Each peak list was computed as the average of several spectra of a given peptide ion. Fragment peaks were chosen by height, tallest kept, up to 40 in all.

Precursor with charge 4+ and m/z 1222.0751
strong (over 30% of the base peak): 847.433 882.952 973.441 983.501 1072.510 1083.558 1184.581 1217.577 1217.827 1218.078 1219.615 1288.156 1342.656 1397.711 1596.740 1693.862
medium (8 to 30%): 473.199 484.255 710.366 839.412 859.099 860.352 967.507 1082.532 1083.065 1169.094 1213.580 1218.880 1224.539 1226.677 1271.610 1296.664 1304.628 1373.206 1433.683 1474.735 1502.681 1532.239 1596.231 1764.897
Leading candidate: DKNDNC[Carbamidomethyl]IIVC[Carbamidomethyl]SIEN[Deamidated]FDAMGIHTGDSITVAPAQTLTDKEYQIMR - fairly confident
Modifications: carbamidomethylation on C6, carbamidomethylation on C10 and deamidation on N14
Chemical formula: C206H330N56O73S4
Share of listed intensity explained: 77%
Bond coverage: 18 of 42
Taxon: Escherichia coli
Residues whose order the peaks leave open: D1-D4, C6-I7, C10-M18, G19-I20, G23-D24, S25-V28, P30-Q32, L34-T35, Y39-R43
Annotated peaks:
| m/z | ion |
|---|---|
| 847.433 | y14(2+) |
| 1218.078 | prec-NH3(4+)+i |
| 1693.862 | y14 |
| 1217.827 | prec-NH3(4+) |
| 1288.156 | y23(2+) |
| 973.441 | b8 |
| 1217.577 | prec-H2O(4+) |
| 1072.510 | b9 |
| 882.952 | y15(2+) |
| 1342.656 | y36(3+) |
| 1219.615 | y22(2+) |
| 1397.711 | y11 |
| 1083.558 | y19(2+)+i |
| 860.352 | b7 |
| 839.412 | y6 |
| 967.507 | y7 |
| 859.099 | y23(3+) |
| 1764.897 | y15 |
| 1296.664 | y10 |
| 1169.094 | y21(2+) |
| 1082.532 | y8 |
| 473.199 | b4 |
| 1373.206 | y25(2+) |
| 1083.065 | y19(2+) |
| 710.366 | y5 |
| 484.255 | y7(2+) |
| 1224.539 | b21(2+) |
| 1433.683 | y38(3+) |

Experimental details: This one is from Escherichia coli. MS2 fragmentation method: HCD.